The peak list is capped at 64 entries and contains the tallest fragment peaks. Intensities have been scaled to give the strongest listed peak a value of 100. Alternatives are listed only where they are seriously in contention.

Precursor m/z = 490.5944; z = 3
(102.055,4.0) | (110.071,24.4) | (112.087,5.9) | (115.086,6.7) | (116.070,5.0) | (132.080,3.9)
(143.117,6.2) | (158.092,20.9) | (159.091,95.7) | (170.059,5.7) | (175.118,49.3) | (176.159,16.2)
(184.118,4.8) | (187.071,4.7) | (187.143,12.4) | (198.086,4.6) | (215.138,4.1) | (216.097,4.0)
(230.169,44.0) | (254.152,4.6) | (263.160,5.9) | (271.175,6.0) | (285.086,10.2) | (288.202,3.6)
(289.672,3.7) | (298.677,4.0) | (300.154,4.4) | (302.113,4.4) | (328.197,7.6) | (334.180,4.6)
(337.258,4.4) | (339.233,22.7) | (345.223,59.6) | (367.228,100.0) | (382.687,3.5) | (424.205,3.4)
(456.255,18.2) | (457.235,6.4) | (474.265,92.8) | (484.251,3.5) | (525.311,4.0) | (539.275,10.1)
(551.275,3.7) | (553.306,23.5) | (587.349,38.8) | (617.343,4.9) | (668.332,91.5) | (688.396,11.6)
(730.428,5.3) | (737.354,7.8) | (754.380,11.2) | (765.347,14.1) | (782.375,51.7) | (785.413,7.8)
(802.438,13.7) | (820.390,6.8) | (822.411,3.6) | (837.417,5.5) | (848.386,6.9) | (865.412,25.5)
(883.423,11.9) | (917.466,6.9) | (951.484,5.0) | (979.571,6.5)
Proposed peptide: [TMT6plex]-HWDNTIEGLR
Match confidence: very strong
Elemental formula: C62[13C]4H101N18[15N]O19
Theoretical neutral mass: 1468.7626 Da
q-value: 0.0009
From protein: Trichohyalin-plectin-homology domain-containing protein (NEMVEDRAFT_v1g81851, A7RHV0)
Position in protein: 50-59
Taxon: Nematostella vectensis
Measured neutral mass: 1468.761 Da
Fragment assignments: 102.055 Imm-E, 110.071 Imm-H, 112.087 Imm-R-NH3, 158.092 y1-NH3, 159.091 Imm-W, 175.118 y1, 184.118 b1^2, 187.071 internal EG, 187.143 internal TI-CO, 198.086 internal NT-H2O, 215.138 internal TI, 216.097 internal NT, 230.169 intact tag, 271.175 y2-NH3, 288.202 y2, 300.154 internal IEG, 302.113 internal WD, 328.197 y3-NH3, 339.233 a1, 345.223 y3, 367.228 b1, 382.687 b4-H2O^2, 456.255 y4-H2O, 457.235 y4-NH3, 474.265 y4, 525.311 a2, 553.306 b2, 587.349 y5, 668.332 b3, 688.396 y6, 754.380 a4, 765.347 b4-NH3, 782.375 b4, 785.413 y7-NH3, 802.438 y7, 865.412 b5-H2O, 883.423 b5, 917.466 y8

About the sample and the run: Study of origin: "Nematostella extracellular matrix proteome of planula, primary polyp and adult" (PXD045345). Species: Nematostella vectensis. Enzyme: trypsin. Instrument of acquisition: Q Exactive.